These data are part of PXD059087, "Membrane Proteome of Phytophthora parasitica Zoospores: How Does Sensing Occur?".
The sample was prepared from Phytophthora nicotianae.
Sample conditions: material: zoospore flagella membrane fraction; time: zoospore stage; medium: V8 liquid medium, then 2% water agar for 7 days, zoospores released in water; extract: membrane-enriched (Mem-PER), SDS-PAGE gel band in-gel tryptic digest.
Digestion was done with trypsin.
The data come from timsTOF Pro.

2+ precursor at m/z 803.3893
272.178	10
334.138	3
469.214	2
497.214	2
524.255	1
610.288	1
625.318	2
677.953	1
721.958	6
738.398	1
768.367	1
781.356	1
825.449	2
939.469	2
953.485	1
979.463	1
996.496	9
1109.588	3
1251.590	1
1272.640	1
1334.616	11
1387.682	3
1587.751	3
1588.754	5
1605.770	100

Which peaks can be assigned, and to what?
272.178 (y(2)) | 524.255 (y(4)) | 625.318 (y(5)) | 738.398 (y(6)) | 939.469 (y(8)) | 996.496 (y(9)) | 1109.588 (y(10)) | 1272.640 (y(11)) | 1387.682 (y(12)) | 334.138 (b(3)) | 497.214 (b(4)) | 610.288 (b(5)) | 781.356 (b(7)) | 1334.616 (b(12)) | 979.463 (y(9)-NH3) | 469.214 (a(4)) | 1605.770 (precursor)

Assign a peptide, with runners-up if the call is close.
#1 AFDYLGNSLTHDPR [99%]